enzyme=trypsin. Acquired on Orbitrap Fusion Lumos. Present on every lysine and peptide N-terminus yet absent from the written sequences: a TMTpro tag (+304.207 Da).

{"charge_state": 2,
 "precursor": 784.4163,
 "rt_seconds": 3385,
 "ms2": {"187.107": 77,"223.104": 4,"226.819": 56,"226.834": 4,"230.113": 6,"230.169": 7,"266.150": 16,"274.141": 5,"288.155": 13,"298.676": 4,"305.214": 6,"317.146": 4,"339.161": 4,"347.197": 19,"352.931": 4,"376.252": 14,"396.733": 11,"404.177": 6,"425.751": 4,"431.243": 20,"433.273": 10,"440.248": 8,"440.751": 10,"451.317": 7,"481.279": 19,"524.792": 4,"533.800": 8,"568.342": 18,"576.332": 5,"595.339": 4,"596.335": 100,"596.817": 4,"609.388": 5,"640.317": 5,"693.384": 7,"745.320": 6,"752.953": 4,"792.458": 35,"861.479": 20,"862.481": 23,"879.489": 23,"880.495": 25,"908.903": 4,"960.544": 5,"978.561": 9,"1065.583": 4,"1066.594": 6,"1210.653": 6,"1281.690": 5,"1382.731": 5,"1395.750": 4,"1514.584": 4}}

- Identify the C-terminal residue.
  Alanine [A].

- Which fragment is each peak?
  596.335	b(3)
187.107	y(2)
792.458	b(5)
880.495	b(6) M+1
879.489	b(6)
861.479	b(6)-H2O
568.342	a(3)
376.252	b(1)
288.155	y(3)
433.273	b(2)
978.561	b(7)
693.384	b(4)
305.214	intact tag
230.113	internal-GAT
274.141	internal-SVS
960.544	b(7)-H2O
1065.583	b(8)
317.146	internal-SGAT

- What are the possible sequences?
  AGYPVSVSSGATPA, 99%